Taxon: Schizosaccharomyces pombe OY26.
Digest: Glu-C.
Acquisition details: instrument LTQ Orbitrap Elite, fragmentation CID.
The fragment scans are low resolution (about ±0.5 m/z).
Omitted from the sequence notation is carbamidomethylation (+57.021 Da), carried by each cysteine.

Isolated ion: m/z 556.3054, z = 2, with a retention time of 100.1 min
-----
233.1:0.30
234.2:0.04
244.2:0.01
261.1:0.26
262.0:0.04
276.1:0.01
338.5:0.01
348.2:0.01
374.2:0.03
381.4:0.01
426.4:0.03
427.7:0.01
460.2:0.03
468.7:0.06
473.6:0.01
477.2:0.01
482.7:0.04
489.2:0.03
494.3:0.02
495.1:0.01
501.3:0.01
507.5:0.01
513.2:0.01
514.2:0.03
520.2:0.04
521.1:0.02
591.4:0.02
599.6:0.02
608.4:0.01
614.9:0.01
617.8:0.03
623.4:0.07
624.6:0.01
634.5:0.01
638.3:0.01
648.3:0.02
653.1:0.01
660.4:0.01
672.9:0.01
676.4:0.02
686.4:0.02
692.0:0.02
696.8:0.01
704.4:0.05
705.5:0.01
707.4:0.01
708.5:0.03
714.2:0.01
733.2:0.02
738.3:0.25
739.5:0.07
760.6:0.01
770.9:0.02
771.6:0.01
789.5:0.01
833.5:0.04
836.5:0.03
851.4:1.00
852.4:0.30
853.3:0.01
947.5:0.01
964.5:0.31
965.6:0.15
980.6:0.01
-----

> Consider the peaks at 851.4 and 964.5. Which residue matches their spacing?
That is a gap of 113.1, so it matches leucine or isoleucine (L/I) (residue mass 113.1).

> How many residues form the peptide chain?
It contains 9 residues.

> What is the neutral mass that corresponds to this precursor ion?
1110.596 Da, from (m/z − 1.00728) × 2.

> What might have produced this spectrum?
FLLDKSFIE
Confidence: high, 99%

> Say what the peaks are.
233.1	a(2)+
261.1	y(2)+ or b(2)+
374.2	b(3)+
489.2	b(4)+
623.4	y(5)+
624.6	y(5)+ M+1
704.4	b(6)+
705.5	b(6)+ M+1
738.3	y(6)+
739.5	y(6)+ M+1
851.4	y(7)+
852.4	y(7)+ M+1
964.5	y(8)+
965.6	y(8)+ M+1

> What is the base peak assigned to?
m/z 851.4 is y(7)+: the last 7 residues (LDKSFIE), charge 1+.

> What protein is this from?
Elongation factor 1-beta (tef5, O74173), residues 18 to 26.